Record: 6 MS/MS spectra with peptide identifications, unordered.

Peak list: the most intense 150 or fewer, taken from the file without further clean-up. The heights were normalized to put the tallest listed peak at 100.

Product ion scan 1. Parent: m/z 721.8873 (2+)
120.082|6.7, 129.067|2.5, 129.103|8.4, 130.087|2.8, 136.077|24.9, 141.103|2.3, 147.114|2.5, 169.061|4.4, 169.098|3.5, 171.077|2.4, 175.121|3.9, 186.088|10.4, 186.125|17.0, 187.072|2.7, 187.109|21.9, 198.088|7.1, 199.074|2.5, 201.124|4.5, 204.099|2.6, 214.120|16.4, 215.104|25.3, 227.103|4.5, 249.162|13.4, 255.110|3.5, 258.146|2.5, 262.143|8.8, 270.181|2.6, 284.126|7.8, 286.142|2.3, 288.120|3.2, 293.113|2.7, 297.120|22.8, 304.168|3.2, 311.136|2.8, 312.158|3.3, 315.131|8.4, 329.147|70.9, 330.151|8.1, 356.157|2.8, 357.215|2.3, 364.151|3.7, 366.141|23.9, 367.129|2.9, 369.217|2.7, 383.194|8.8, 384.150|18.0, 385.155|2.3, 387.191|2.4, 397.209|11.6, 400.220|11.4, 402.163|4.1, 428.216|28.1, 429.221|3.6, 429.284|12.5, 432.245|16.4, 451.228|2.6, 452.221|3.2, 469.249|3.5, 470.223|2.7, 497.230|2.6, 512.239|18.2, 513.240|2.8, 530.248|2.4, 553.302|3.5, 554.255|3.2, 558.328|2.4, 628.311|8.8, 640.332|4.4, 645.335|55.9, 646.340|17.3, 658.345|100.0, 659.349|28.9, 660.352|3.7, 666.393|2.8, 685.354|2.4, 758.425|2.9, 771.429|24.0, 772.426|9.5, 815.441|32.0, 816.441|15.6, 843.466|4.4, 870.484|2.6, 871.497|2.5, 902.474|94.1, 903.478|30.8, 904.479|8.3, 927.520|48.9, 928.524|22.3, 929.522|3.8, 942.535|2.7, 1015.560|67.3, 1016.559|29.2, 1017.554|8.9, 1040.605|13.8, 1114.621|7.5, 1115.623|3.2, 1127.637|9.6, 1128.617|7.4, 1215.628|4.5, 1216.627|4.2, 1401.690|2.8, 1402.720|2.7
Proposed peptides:
1. DVNVISGLPANTSR (confidence 0.99)
Matched intensity: 50%
Marked peaks: 902.474 (y(9)) | 329.147 (b(3)) | 1015.560 (y(10)) | 645.335 (y(6)) | 815.441 (y(8)) | 903.478 (y(9) 13C) | 1016.559 (y(10) 13C) | 428.216 (b(4)) | 215.104 (b(2)) | 187.109 (a(2)) | 646.340 (y(6) 13C) | 186.125 (VN-CO internal) | 214.120 (VN internal) | 816.441 (y(8) 13C) | 400.220 (a(4)) | 186.088 (AN internal) | 1017.554 (y(10) 13C2) | 628.311 (y(6)-NH3) | 904.479 (y(9) 13C2) | 330.151 (b(3) 13C) | 1114.621 (y(11)) | 201.124 (IS internal) | 175.121 (y(1)) | 429.221 (b(4) 13C) | 169.098 (PA internal) | 1115.623 (y(11) 13C) | 758.425 (y(7)) | 311.136 (b(3)-H2O) | 258.146 (ISG internal) | 685.354 (b(7)) | 141.103 (PA-CO internal) | 357.215 (VISG internal)
Probably mixed in: EGQSIGVIPEGIDK, charge 2, m/z 721.38; its peaks: 147.114 (y(1)) | 187.072 (b(2)) | 262.143 (y(2)) | 315.131 (b(3)) | 402.163 (b(4)) | 432.245 (y(4)) | 658.345 (y(6)) | 771.429 (y(7)) | 927.520 (y(9)) | 1040.605 (y(10)) | 1127.637 (y(11))

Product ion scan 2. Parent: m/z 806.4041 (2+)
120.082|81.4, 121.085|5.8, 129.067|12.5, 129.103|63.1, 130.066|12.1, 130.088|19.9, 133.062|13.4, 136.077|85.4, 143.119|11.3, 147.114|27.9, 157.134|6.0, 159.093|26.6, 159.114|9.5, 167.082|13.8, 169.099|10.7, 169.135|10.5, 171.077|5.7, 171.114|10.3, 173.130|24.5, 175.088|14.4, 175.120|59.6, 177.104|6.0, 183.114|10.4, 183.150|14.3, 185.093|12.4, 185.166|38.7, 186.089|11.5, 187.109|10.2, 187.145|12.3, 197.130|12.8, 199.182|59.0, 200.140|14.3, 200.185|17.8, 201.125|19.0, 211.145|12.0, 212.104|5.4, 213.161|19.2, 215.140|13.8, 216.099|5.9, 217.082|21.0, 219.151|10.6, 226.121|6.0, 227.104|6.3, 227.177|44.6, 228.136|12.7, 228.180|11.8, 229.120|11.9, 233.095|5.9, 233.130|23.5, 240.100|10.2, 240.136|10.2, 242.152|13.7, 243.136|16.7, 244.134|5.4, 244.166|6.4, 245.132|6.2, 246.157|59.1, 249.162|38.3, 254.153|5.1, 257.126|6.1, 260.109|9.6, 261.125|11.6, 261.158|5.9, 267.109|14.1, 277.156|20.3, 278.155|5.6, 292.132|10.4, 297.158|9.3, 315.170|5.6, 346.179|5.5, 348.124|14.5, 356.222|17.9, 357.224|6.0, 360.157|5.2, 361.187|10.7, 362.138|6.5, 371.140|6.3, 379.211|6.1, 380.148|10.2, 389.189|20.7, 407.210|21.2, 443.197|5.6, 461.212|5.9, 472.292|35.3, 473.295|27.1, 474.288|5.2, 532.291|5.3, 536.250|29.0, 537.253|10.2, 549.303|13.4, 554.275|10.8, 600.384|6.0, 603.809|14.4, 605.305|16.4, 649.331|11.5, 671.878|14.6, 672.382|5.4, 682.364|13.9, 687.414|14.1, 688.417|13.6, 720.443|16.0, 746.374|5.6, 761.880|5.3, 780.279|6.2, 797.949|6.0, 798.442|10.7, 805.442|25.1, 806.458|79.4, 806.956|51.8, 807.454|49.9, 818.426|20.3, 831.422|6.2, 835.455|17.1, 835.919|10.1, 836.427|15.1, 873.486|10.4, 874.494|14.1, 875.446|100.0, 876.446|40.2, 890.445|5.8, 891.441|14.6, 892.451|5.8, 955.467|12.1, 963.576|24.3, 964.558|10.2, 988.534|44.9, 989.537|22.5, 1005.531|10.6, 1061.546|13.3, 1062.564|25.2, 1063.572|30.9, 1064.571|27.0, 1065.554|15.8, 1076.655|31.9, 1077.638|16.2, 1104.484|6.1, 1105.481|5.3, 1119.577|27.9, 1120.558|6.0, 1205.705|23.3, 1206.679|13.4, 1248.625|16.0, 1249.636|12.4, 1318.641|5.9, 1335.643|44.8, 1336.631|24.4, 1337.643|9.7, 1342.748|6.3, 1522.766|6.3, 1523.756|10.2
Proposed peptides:
1. IYSEMIGNVMIDAR (confidence 0.99)
Matched intensity: 25%
Marked peaks: 875.446 (y(8)) | 136.077 (imm(Y)) | 175.120 (y(1)) | 246.157 (y(2)) | 988.534 (y(9)) | 1335.643 (y(12)) | 876.446 (y(8) 13C) | 249.162 (a(2)) | 1119.577 (y(10)) | 989.537 (y(9) 13C) | 277.156 (b(2)) | 818.426 (y(7)) | 605.305 (y(5)) | 1248.625 (y(11)) | 348.124 (SEM internal) | 1249.636 (y(11) 13C) | 361.187 (y(3)) | 380.148 (YSE internal) | 362.138 (YSE-H2O internal) | 1318.641 (y(12)-NH3) | 461.212 (SEMI internal) | 346.179 (b(3)-H2O)

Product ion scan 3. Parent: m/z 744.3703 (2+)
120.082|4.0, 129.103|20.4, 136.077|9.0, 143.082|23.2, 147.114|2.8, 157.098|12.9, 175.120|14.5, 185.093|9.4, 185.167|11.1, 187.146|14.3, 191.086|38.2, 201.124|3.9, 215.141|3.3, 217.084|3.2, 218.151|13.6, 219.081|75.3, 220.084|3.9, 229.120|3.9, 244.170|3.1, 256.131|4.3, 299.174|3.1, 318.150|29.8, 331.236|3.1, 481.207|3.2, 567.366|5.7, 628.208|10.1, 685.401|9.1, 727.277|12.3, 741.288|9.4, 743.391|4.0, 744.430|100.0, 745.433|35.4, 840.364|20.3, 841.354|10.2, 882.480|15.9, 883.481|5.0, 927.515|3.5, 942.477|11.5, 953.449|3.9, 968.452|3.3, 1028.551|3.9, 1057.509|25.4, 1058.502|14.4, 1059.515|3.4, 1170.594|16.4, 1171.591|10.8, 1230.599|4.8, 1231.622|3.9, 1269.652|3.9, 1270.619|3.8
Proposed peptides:
1. SMVIDMEDHVLKA (confidence 0.99)
Matched intensity: 37%
Marked peaks: 219.081 (b(2)) | 191.086 (a(2)) | 318.150 (b(3)) | 1057.509 (y(9)) | 1170.594 (y(10)) | 218.151 (y(2)) | 942.477 (y(8)) | 1171.591 (y(10) 13C) | 567.366 (y(5)) | 220.084 (b(2) 13C) | 229.120 (ID internal) | 201.124 (y(2)-NH3) | 1269.652 (y(11)) | 481.207 (EDHV internal) | 331.236 (y(3))

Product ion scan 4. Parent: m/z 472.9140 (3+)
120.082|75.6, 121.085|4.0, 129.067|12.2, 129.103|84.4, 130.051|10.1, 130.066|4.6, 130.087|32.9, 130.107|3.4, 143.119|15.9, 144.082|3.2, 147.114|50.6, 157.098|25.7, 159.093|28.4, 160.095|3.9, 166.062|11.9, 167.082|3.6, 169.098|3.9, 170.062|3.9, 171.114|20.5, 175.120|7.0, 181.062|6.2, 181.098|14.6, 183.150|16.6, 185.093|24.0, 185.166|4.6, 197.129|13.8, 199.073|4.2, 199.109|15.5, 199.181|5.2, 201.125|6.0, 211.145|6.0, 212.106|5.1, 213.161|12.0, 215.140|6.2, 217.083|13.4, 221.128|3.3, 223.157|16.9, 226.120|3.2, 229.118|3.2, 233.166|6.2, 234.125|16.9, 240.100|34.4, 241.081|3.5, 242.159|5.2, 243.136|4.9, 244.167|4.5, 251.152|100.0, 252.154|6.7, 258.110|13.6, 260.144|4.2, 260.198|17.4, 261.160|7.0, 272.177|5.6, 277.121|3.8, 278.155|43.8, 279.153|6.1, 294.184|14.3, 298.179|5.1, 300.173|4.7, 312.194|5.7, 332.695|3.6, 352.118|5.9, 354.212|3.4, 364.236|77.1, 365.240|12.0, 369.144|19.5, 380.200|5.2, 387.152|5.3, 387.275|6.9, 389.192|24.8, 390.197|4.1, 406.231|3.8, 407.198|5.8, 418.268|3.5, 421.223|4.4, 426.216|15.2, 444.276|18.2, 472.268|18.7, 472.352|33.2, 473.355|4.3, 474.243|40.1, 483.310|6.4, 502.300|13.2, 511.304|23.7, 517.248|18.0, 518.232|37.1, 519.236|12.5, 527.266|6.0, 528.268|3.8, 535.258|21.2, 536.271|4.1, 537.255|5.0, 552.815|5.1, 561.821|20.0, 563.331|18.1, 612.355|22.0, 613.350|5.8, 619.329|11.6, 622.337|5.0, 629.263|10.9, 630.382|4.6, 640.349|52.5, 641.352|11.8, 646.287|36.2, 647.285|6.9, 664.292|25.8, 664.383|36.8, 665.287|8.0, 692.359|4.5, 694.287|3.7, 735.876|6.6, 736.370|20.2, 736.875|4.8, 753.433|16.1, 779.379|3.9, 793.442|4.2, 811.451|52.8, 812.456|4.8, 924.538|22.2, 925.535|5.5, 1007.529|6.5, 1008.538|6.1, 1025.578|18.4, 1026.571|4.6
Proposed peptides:
1. LHLFELEQEMK (confidence 0.99)
Matched intensity: 50%
Marked peaks: 251.152 (b(2)) | 129.103 (y(1)-H2O) | 364.236 (b(3)) | 120.082 (imm(F)) | 640.349 (b(5)) | 147.114 (y(1)) | 278.155 (y(2)) | 518.232 (y(4)-NH3) | 646.287 (y(5)-H2O) | 240.100 (EQ-H2O internal) | 130.087 (y(1)-NH3) | 389.192 (y(6)^2) | 511.304 (b(4)) | 612.355 (a(5)) | 535.258 (y(4)) | 369.144 (EQE-H2O internal) | 517.248 (y(4)-H2O) | 223.157 (a(2)) | 753.433 (b(6)) | 258.110 (EQ internal) | 519.236 (y(4)-NH3 13C) | 365.240 (b(3) 13C) | 641.352 (b(5) 13C) | 261.160 (LF internal) | 647.285 (y(5)-H2O 13C) | 252.154 (b(2) 13C) | 483.310 (a(4)) | 215.140 (EL-CO internal) | 233.166 (LF-CO internal) | 527.266 (HLFE internal) | 407.198 (y(3)) | 387.152 (EQE internal) | 622.337 (b(5)-H2O) | 243.136 (EL internal) | 260.144 (y(2)-H2O) | 121.085 (imm(F) 13C) | 277.121 (FE internal) | 528.268 (HLFE internal 13C)

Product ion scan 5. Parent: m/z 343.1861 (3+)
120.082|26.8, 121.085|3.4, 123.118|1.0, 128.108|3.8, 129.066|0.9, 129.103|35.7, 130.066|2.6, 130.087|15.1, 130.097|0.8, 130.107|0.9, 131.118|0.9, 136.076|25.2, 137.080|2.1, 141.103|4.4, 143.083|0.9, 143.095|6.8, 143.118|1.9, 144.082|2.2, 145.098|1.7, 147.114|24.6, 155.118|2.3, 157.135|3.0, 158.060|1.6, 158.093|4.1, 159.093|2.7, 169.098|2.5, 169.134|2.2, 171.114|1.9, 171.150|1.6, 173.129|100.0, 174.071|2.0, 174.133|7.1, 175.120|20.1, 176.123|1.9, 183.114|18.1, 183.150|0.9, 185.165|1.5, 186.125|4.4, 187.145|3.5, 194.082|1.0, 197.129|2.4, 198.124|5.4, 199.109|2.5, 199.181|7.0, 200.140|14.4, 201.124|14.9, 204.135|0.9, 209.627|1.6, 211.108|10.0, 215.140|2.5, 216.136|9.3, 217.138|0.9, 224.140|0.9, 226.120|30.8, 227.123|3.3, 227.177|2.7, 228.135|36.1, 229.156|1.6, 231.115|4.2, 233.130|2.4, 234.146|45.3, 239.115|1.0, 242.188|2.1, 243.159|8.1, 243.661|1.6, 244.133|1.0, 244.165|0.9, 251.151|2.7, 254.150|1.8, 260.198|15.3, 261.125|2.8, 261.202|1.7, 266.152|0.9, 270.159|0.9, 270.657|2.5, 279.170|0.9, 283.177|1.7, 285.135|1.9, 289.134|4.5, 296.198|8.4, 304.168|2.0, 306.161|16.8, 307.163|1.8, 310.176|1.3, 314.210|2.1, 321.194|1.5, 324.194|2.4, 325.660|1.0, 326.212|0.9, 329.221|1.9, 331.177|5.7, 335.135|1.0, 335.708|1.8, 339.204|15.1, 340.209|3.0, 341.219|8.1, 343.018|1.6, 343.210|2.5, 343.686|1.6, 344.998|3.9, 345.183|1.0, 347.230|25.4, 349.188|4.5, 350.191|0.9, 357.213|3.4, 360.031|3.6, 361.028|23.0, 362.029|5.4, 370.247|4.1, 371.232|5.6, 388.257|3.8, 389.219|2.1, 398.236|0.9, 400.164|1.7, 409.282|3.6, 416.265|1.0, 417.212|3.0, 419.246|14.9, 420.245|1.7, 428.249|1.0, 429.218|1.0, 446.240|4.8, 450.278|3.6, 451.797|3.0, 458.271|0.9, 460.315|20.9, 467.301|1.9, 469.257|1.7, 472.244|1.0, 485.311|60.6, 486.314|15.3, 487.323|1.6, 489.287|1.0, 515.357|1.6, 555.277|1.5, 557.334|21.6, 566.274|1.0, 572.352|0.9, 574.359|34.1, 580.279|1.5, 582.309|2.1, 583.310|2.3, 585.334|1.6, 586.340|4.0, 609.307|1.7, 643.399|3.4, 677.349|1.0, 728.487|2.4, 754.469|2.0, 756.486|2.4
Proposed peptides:
1. GKYPYIMR (confidence 0.90)
Matched intensity: 12%
Marked peaks: 136.076 (imm(Y)) | 175.120 (y(1)) | 306.161 (y(2)) | 419.246 (y(3)) | 331.177 (b(3)-H2O) | 446.240 (b(4)) | 289.134 (y(2)-NH3) | 349.188 (b(3)) | 186.125 (b(2)) | 158.093 (y(1)-NH3) | 169.098 (b(2)-NH3) | 582.309 (y(4)) | 137.080 (imm(Y) 13C) | 176.123 (y(1) 13C) | 307.163 (y(2) 13C) | 609.307 (b(5)) | 420.245 (y(3) 13C) | 321.194 (a(3)) | 429.218 (b(4)-NH3) | 350.191 (b(3) 13C)

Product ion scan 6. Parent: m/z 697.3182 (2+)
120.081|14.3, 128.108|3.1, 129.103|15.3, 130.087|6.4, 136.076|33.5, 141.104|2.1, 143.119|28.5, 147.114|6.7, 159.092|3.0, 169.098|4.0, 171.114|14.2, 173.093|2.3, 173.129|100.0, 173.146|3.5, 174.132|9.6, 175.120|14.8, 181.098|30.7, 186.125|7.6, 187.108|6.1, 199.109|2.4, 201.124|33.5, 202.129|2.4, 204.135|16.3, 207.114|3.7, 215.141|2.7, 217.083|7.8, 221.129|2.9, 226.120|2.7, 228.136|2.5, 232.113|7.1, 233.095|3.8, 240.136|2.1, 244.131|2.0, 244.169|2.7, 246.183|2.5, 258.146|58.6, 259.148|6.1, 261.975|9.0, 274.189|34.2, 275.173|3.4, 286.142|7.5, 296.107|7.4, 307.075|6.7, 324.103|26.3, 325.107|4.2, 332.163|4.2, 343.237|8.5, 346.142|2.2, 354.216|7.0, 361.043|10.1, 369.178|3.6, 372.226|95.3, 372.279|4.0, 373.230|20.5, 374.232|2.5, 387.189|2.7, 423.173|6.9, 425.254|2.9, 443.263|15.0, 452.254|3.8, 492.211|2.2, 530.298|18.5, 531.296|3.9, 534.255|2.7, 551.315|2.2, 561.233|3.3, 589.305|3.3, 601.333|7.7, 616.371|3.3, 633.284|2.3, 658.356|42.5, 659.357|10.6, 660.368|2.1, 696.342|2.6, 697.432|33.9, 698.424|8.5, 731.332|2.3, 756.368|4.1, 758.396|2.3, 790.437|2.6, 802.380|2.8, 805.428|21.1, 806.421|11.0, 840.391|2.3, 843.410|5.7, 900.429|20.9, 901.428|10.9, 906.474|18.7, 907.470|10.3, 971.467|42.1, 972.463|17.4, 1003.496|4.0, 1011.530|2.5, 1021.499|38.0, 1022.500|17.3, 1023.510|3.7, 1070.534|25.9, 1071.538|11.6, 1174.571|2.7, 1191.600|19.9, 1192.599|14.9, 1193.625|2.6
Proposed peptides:
1. YC[Carbamidomethyl]VAGSGYFDVR (confidence 0.99)
Matched intensity: 23%
Marked peaks: 971.467 (y(9)) | 274.189 (y(2)) | 136.076 (imm(Y)) | 324.103 (b(2)) | 1070.534 (y(10)) | 900.429 (y(8)) | 972.463 (y(9) 13C) | 175.120 (y(1)) | 120.081 (imm(F)) | 1071.538 (y(10) 13C) | 901.428 (y(8) 13C) | 296.107 (a(2)) | 423.173 (b(3)) | 843.410 (y(7)) | 325.107 (b(2) 13C) | 756.368 (y(6)) | 228.136 (VAG internal)

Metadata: Source organism: Arabidopsis thaliana. Proteolysis: trypsin. Measurements were performed with Q Exactive as the instrument.